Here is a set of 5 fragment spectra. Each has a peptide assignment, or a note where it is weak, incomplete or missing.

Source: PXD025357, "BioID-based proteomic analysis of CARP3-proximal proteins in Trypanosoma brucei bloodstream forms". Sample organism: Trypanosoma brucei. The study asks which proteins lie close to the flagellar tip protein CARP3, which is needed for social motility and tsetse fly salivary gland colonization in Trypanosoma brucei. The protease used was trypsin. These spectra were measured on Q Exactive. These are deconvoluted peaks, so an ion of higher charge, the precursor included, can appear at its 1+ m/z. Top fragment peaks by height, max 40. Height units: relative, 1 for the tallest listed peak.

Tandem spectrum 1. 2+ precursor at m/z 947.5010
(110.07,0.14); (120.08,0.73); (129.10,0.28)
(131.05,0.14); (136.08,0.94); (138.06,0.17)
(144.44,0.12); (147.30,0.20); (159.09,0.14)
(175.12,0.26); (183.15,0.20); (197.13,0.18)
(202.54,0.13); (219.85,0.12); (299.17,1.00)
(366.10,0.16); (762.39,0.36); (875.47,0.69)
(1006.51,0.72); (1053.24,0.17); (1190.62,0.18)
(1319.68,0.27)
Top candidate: LANLYEALMLMNTIQR
Confidence: 0.90
Next best: none
Mods: none
Bonds covered: 7 of 15
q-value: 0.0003
What each peak is: y(1) +R (175.12) | y(6) (762.39) | y(7) +L (875.47) | y(8) +M (1006.51) | y(10) +AL (1190.62) | y(11) +E (1319.68) | b(3) +LAN (299.17) | Imm-Y (136.08)

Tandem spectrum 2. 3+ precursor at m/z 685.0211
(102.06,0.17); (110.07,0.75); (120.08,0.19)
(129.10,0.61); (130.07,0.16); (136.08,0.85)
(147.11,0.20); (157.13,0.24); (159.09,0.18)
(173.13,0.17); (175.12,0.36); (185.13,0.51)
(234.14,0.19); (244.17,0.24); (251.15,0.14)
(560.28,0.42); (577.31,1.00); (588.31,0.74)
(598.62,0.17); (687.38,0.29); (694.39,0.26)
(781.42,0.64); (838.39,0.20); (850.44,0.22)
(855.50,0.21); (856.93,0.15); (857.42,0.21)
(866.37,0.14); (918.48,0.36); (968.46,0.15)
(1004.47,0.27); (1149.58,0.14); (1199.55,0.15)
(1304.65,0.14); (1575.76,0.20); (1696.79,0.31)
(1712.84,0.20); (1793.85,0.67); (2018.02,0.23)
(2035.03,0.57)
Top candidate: QLVHDGVSADLHSGTYVVR
Confidence: 0.90
Next best: none
Mods: none
Bonds covered: 7 of 18
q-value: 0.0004
What each peak is: y(1) +R (175.12) | y(6) (694.39) | y(7) +S (781.42) | y(8) +H (918.48) | y(12) (1304.65) | y(15) +DGV (1575.76) | y(16) +H (1712.84) | y(16)++ (856.93) | b(10)-H2O (1004.47) | Imm-H (110.07) | Imm-Y (136.08)

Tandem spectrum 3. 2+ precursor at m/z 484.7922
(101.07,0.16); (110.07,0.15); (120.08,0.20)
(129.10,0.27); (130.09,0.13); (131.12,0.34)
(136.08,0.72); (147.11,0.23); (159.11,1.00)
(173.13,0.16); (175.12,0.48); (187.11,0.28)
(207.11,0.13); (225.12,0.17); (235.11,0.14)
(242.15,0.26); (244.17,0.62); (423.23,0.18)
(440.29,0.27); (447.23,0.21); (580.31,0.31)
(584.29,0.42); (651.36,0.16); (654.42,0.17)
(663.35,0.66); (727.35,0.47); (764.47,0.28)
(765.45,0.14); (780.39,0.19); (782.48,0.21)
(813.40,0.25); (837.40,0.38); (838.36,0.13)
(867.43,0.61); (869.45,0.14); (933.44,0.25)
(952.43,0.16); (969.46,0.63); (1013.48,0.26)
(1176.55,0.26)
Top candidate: SVQTLPVPK
Confidence: 0.99
Next best: none
Mods: none
Bonds covered: 5 of 8
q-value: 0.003
What each peak is: y(1) +K (147.11) | y(2) +P (244.17) | y(4) +PV (440.29) | y(6) +TL (654.42) | y(7) +Q (782.48) | b(2) +SV (187.11) | y(1)-H2O (129.10) | y(1)-NH3 (130.09) | y(7)-H2O (764.47) | y(7)-NH3 (765.45) | a(2) (159.11) | Imm-Q (101.07)

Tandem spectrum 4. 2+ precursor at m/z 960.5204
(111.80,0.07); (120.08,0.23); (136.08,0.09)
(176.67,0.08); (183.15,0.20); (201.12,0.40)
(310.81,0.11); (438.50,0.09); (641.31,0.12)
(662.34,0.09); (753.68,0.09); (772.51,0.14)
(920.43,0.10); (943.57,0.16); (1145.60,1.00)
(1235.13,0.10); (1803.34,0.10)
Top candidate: SLIFGSGLPTVDEVVATSK
Confidence: 0.60
Next best: none
What each peak is: y(11) (1145.60) | b(2) +SL (201.12) | internal PTVDEV (641.31) | Imm-F (120.08)

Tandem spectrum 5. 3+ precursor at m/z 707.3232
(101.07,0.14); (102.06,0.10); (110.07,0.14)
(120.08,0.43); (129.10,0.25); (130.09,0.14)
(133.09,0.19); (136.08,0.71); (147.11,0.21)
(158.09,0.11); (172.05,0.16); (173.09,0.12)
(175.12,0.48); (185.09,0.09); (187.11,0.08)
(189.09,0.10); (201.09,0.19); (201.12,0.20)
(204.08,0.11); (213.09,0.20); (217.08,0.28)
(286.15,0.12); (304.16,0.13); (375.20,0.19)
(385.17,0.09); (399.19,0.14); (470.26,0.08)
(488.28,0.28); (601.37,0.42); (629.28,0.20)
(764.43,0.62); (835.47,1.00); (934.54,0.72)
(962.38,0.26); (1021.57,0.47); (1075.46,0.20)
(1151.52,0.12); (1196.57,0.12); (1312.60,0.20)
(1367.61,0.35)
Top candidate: AEYPDIGDAIISMDHEGMR
Confidence: 0.90
Next best: none
Mods: none
Bonds covered: 5 of 18
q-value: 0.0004
What each peak is: y(1) +R (175.12) | y(5) (629.28) | y(8) +SMD (962.38) | y(9) +I (1075.46) | b(2) +AE (201.09) | y(1)-NH3 (158.09) | a(2) (173.09) | Imm-E (102.06) | Imm-H (110.07) | Imm-Y (136.08)